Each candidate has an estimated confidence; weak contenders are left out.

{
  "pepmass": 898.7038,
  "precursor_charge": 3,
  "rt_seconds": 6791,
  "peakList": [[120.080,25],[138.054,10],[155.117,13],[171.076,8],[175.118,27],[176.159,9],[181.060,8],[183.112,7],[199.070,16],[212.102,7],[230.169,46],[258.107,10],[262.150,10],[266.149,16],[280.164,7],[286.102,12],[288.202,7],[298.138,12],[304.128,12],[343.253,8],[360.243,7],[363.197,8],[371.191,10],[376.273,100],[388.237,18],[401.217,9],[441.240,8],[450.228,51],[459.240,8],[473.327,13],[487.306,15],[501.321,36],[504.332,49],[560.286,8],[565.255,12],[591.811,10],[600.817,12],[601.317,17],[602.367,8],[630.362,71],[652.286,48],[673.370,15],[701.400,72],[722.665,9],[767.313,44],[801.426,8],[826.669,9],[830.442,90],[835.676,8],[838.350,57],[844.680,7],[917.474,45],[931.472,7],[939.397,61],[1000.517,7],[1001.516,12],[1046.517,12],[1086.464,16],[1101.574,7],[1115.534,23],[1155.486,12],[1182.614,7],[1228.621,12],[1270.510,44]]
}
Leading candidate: (tmt)-SALEAESES(ph)LDS(ph)FTADSDSTSR, probability 0.99
Matched intensity: 63%
Bond coverage: 17 of 21
Organism: Homo sapiens
Residues the ladder does not order: S1-A2, S9-S12
Assignments: 830.442 is b6, 701.400 is b5, 630.362 is b4, 939.397 is y9, 838.350 is y8, 450.228 is y4, 652.286 is y6, 230.169 is tag ion, 917.474 is b7, 767.313 is y7, 1270.510 is y12-H3PO4, 501.321 is b3, 175.118 is y1, 120.080 is F immonium, 1115.534 is b9-H3PO4, 388.237 is b2, 1086.464 is y10, 473.327 is a3, 1155.486 is y11-H3PO4, 1046.517 is b8, 1228.621 is b10-H3PO4, 565.255 is y5, 262.150 is y2, 363.197 is y3, 602.367 is a4, 360.243 is a2

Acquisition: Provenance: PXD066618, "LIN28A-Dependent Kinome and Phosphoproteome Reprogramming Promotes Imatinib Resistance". The sample was sourced from Homo sapiens. Recorded for this sample: material: cells; medium: IMDM with GlutaMAX and 10% fetal bovine serum; extract: pSer/pThr phosphopeptides (Ti4+-IMAC). The digesting enzyme was trypsin. The measurements used Q Exactive Plus as the mass spectrometer and HCD for fragmentation.